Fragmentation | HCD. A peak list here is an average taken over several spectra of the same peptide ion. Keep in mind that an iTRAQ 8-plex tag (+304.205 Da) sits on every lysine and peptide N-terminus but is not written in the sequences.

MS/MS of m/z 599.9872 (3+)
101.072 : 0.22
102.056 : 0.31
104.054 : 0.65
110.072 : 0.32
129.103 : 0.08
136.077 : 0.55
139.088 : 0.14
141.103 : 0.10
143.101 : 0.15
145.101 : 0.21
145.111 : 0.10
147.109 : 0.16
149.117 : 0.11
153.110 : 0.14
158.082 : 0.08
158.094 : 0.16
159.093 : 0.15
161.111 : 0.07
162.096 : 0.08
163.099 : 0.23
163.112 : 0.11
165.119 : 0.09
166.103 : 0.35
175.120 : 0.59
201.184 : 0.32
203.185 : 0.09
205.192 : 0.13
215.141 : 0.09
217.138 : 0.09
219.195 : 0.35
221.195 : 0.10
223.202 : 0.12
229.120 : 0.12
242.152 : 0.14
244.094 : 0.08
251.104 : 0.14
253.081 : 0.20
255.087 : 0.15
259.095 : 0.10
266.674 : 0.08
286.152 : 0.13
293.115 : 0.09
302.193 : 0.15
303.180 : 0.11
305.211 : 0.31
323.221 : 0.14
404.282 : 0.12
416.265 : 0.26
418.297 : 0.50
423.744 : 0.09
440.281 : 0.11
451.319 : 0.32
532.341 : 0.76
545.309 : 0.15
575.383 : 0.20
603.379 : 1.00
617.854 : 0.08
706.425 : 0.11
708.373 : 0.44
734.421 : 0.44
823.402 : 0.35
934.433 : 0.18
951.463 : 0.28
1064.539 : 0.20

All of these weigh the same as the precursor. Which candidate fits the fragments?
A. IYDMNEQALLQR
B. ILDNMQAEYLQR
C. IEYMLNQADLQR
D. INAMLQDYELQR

The answer is INAMLQDYELQR, option D. The b and y ions that match come to 4 for A, 5 for B, 4 for C and 12 for D.

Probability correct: 99%
Fragment assignments: 101.07 -> Imm-Q; 102.06 -> Imm-E; 104.05 -> Imm-M; 136.08 -> Imm-Y; 158.09 -> y1-NH3; 175.12 -> y1; 242.15 -> int LQ; 244.09 -> int QD; 286.15 -> y2-NH3; 293.12 -> int YE; 303.18 -> y2; 305.21 -> tag ion; 416.27 -> y3; 418.30 -> b1; 532.34 -> b2; 545.31 -> y4; 575.38 -> a3; 603.38 -> b3; 706.43 -> a4; 708.37 -> y5; 734.42 -> b4; 823.40 -> y6; 934.43 -> y7-NH3; 951.46 -> y7; 1064.54 -> y8